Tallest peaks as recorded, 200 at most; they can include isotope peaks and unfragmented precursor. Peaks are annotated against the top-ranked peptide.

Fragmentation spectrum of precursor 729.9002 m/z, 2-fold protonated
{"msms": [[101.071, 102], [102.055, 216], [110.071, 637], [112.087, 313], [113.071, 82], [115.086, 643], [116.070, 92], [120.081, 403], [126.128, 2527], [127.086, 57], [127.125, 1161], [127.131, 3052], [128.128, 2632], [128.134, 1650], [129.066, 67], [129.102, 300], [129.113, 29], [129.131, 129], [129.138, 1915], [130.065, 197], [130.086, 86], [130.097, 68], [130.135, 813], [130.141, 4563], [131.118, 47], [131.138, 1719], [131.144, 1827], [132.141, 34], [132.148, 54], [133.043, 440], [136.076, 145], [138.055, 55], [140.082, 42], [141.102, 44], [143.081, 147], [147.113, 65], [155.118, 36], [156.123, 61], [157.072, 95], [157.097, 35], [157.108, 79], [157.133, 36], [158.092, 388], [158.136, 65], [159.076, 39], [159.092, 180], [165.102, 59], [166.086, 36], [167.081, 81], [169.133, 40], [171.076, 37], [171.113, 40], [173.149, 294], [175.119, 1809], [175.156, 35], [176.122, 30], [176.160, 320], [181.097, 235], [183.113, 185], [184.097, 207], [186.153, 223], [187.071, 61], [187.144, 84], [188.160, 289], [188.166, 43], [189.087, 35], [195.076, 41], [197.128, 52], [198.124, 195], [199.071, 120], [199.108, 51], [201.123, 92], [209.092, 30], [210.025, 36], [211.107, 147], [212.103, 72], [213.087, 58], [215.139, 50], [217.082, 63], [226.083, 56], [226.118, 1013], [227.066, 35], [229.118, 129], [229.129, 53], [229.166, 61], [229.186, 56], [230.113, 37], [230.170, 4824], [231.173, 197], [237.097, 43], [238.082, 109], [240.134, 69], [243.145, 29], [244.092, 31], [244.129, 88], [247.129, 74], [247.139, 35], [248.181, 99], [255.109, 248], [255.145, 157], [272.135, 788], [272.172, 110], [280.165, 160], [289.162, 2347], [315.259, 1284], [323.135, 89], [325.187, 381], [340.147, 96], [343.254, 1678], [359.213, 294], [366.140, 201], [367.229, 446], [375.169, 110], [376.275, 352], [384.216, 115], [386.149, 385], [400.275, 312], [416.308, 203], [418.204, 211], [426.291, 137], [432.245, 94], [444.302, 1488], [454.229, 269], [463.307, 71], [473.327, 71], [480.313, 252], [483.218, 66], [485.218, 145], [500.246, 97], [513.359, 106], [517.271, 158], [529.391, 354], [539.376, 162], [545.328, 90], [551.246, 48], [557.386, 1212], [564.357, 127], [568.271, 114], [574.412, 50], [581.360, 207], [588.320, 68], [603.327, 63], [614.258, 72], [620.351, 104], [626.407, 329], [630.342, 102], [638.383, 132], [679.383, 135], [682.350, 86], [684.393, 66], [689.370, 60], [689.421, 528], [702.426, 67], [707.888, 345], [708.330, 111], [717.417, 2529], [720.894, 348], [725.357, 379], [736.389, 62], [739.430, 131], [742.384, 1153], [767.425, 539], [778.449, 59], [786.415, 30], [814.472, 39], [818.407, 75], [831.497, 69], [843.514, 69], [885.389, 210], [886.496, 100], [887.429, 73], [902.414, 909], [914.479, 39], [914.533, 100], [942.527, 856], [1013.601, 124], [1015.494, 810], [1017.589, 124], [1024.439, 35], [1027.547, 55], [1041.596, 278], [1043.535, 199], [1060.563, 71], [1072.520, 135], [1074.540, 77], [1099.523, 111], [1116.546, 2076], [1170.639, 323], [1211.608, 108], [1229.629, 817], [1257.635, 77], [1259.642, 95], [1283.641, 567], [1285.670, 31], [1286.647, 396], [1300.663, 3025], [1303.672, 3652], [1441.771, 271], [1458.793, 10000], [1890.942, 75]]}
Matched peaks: 175.119 y(1), 289.162 y(2), 418.204 y(3), 517.271 y(4), 742.384 y(6), 902.414 y(7), 1015.494 y(8), 1116.546 y(9), 343.254 b(1), 444.302 b(2), 557.386 b(3), 717.417 b(4), 814.472 b(5), 942.527 b(6), 1041.596 b(7), 1170.639 b(8), 157.108 y(1)-18, 158.092 y(1)-17, 272.135 y(2)-17, 500.246 y(4)-17, 725.357 y(6)-17, 885.389 y(7)-17, 1099.523 y(9)-17, 426.291 b(2)-18, 539.376 b(3)-18, 315.259 a(1), 416.308 a(2), 529.391 a(3), 689.421 a(4), 914.533 a(6), 1013.601 a(7), 720.894 precursor-18^2, 1458.793 precursor, 325.187 int(PQV), 375.169 int(TIC(cam)), 386.149 int(C(cam)PQ), 454.229 int(PQVE), 485.218 int(C(cam)PQV), 568.271 int(PQVEN), 101.071 immonium Q, 102.055 immonium E, 112.087 immonium R-17, 129.113 immonium R, 133.043 immonium C(cam), 230.170 whole tag, 126.128 reporter, 127.125 reporter, 127.131 reporter, 128.128 reporter, 128.134 reporter, 129.131 reporter, 129.138 reporter, 130.135 reporter, 130.141 reporter, 131.138 reporter, 131.144 reporter, 132.141 reporter 13C, 132.148 reporter 13C, 176.122 y(1) 13C, 231.173 whole tag 13C
Peptide candidates:
1) (tmt)-LTIC(cam)PQVENR (99%)
Modified residues: a TMT 6/10/11-plex tag on the N-terminus and carbamidomethylation on C4
Formula: C59[13C]4H108N17[15N]O19S
Precursor mass error: -0.3 ppm
Intensity explained: 71%
Backbone bonds with an ion: 9 of 9
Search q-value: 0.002
Order taken from the database: none

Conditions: Sample organism: Homo sapiens. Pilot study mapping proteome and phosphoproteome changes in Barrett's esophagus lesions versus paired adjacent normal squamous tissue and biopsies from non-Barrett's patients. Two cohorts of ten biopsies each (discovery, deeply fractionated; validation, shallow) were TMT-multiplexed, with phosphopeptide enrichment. Conditions of this sample: material: esophageal biopsy; multiplexed: Barrett's esophagus, paired adjacent normal and non-Barrett's control biopsies. Enzyme used for proteolysis: trypsin. Which instrument? Q Exactive HF-X. Fragment m/z values are singly charged equivalents where a charge could be assigned, and as recorded otherwise.